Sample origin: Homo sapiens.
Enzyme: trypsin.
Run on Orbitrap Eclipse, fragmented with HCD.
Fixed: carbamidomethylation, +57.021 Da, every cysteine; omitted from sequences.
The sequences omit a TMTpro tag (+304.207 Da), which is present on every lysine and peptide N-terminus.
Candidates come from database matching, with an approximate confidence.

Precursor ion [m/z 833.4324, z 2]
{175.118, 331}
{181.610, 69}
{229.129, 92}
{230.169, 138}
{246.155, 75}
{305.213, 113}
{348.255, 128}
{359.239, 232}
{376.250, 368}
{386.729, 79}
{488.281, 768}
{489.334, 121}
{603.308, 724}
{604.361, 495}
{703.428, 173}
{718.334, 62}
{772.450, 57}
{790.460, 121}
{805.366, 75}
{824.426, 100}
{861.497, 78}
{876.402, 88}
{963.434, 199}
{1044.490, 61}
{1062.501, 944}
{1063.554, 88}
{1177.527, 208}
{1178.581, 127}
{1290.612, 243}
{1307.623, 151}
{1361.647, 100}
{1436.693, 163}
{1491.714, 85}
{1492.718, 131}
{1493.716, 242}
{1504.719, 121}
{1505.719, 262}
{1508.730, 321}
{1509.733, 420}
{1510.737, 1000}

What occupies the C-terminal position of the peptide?
The residue is arginine (R).

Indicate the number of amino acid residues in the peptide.
Number of residues: 13.

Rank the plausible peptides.
ALDVSASDDEIAR (0.99)

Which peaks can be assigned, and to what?
y1 175.12; y2-NH3 229.13; y2 246.16; cleaved tag 305.21; a1 348.26; y3 359.24; b1 376.25; y4 488.28; b2 489.33; y5 603.31; b3 604.36; b4 703.43; y6 718.33; b5-H2O 772.45; b5 790.46; y7 805.37; p-H2O²⁺ 824.43; b6 861.50; y8 876.40; y9 963.43; y10-H2O 1044.49; y10 1062.50; b8 1063.55; y11 1177.53; b9 1178.58; y12 1290.61; b10 1307.62